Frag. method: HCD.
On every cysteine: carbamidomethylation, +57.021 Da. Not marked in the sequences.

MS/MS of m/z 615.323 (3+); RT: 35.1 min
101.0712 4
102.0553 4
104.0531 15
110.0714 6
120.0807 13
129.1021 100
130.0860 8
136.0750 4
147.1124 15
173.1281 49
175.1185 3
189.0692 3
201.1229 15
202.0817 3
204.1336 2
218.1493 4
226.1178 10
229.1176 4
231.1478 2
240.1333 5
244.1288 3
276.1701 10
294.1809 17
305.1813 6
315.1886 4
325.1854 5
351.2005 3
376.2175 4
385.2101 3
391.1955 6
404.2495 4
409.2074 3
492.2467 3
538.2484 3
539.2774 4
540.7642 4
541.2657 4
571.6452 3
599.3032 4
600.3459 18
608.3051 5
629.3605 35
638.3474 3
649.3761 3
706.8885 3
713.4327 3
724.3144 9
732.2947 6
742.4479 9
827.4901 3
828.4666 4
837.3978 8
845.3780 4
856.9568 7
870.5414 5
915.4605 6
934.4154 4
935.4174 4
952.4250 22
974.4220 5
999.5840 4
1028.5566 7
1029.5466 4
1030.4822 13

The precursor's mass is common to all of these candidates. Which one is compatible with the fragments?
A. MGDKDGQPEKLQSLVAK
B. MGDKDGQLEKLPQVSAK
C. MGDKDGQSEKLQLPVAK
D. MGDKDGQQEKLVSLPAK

Which one? B, MGDKDGQLEKLPQVSAK. Matched ions (b and y): 8 for A, 16 for B, 8 for C and 8 for D.

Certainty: 0.99
Peak identities: 101.07 = Imm-Q; 102.06 = Imm-E; 104.05 = Imm-M; 129.10 = y1-H2O; 130.09 = y1-NH3; 147.11 = y1; 189.07 = b2; 201.12 = y2-NH3; 218.15 = y2; 305.18 = y3; 325.19 = int PQV; 404.25 = y4; 571.65 = y16+++; 599.30 = b11-H2O++; 608.31 = b11++; 629.36 = y6; 649.38 = y12++; 706.89 = y13++; 732.29 = b7; 742.45 = y7; 845.38 = b8; 856.96 = y16++; 870.54 = y8; 974.42 = b9; 999.58 = y9